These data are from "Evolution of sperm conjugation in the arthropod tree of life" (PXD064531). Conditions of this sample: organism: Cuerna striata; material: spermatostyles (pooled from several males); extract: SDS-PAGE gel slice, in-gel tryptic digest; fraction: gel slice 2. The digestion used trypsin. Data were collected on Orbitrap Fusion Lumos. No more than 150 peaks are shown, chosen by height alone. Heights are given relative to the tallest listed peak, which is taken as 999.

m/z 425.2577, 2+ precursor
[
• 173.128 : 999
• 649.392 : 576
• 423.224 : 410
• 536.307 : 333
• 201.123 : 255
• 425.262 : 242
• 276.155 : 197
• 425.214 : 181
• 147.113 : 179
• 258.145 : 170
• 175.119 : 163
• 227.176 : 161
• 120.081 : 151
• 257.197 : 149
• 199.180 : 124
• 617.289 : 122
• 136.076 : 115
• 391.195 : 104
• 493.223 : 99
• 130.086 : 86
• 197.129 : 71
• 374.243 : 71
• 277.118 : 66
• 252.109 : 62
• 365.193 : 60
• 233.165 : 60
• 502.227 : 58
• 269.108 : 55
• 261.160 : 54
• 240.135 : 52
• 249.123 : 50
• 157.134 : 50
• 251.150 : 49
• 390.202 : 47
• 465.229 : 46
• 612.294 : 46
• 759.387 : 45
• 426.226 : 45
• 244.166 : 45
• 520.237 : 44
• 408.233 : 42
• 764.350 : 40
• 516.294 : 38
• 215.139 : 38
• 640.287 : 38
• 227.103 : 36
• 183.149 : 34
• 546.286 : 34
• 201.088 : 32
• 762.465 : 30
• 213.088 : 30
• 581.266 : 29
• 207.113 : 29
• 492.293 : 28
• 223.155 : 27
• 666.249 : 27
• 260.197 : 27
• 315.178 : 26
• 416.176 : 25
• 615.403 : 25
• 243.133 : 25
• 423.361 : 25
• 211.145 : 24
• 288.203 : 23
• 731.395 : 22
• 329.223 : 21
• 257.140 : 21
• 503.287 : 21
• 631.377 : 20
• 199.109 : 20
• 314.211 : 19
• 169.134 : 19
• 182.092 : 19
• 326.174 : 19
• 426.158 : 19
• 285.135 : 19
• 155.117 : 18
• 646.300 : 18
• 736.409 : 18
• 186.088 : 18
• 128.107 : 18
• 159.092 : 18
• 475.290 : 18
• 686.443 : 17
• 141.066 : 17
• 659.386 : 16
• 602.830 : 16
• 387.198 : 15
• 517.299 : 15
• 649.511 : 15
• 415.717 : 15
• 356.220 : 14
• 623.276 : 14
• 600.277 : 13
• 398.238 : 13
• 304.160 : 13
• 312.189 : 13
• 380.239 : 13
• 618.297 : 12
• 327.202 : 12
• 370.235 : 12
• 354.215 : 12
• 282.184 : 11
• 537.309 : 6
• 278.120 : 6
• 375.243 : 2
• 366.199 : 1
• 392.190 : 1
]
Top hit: SLLLFEK
Certainty: near certain, 98%
Mods: none | Elemental formula: C41H68N8O11 | Theoretical neutral mass: 848.5008 Da | Explained intensity: 56% | Bond coverage: 5 of 6 | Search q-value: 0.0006 | Neutral mass: 848.501 Da
Identified fragments: a2 = 173.128, y5 = 649.392, y3 = 423.224, y4 = 536.307, b2 = 201.123, y2 = 276.155, y1 = 147.113, y2-H2O = 258.145, internal LL = 227.176, immonium F = 120.081, internal LL-CO = 199.180, y1-NH3 = 130.086, internal LLF = 374.243, internal FE = 277.118, internal LF-CO = 233.165, internal LF = 261.160, internal FE-CO = 249.123, internal LFE = 390.202, internal LLFE = 503.287, y5-H2O = 631.377, b3 = 314.211, y4 isotope = 537.309, internal FE isotope = 278.120